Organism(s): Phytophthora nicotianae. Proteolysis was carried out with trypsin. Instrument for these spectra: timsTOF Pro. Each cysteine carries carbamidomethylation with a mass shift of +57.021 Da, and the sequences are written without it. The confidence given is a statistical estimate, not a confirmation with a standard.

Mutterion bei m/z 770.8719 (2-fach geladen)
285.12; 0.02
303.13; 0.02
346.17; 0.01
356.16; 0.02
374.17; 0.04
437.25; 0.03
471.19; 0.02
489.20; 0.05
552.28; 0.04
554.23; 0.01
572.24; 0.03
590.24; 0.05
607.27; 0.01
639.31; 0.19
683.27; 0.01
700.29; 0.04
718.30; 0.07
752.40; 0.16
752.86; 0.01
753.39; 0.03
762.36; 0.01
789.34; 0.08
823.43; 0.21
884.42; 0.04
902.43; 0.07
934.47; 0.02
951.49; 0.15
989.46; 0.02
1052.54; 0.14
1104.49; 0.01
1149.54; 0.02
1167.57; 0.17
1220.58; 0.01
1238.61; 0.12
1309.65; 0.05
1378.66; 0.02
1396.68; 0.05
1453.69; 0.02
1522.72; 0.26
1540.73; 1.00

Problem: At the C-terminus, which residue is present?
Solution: Arginine (R)

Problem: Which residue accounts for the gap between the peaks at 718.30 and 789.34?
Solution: The gap comes to 71.04. The residue that fits is alanine (A), residue mass 71.04.

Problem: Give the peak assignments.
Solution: 437.25: y3 +YVR | 552.28: y4 +D | 639.31: y5 +S | 752.40: y6 +L | 823.43: y7 +A | 951.49: y8 +Q | 1052.54: y9 +T | 1167.57: y10 +D | 1238.61: y11 +A | 1309.65: y12 +A | 1396.68: y13 +S | 303.13: b4 | 374.17: b5 +A | 489.20: b6 +D | 590.24: b7 +T | 718.30: b8 +Q | 789.34: b9 +A | 902.43: b10 +L | 989.46: b11 +S | 1104.49: b12 +D | 934.47: y8-17 | 1378.66: y13-18 | 285.12: b4-18 | 356.16: b5-18 | 471.19: b6-18 | 572.24: b7-18 | 700.29: b8-18 | 884.42: b10-18 | 762.36: parent-17(2+) | 1540.73: parent

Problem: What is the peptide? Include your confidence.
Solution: SGSAADTQALSDYVR 0.99

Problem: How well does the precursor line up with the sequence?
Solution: The calculated value is m/z 770.8655, and the resulting error is +8.3 ppm.